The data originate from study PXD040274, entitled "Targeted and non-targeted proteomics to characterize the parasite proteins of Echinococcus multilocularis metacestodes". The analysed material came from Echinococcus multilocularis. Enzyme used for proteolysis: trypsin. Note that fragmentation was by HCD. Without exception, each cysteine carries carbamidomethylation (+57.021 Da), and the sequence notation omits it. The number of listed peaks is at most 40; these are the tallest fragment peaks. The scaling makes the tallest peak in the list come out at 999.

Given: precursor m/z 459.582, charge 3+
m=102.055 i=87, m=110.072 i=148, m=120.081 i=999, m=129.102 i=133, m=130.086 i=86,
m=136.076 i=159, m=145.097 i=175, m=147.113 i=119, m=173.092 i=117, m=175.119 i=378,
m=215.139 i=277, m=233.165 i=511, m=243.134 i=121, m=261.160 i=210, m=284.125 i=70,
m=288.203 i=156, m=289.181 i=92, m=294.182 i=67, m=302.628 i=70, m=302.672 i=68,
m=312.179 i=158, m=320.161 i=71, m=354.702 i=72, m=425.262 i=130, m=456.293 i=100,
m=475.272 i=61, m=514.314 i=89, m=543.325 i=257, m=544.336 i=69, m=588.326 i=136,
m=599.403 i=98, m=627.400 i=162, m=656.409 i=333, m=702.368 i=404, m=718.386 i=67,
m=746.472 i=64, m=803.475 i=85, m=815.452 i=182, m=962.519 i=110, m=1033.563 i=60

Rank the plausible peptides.
IETAFINYIHR
Match confidence: very strong, 99%

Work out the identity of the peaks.
imm E (102.055); imm H (110.072); imm F (120.081); imm Y (136.076); internal TA-28 (145.097); internal TA (173.092); y_1 (175.119); a_2 (215.139); b_2 (243.134); y_2 (312.179); internal TAF (320.161); y_3 (425.262); y_4 (588.326); y_5 (702.368); y_6 (815.452); y_7 (962.519); y_8 (1033.563)
Further peaks fit a co-eluting peptide: LFISPLAR (2+), giving b_2 (261.160); y_4 (456.293); y_5 (543.325); y_6 (656.409); y_7 (803.475)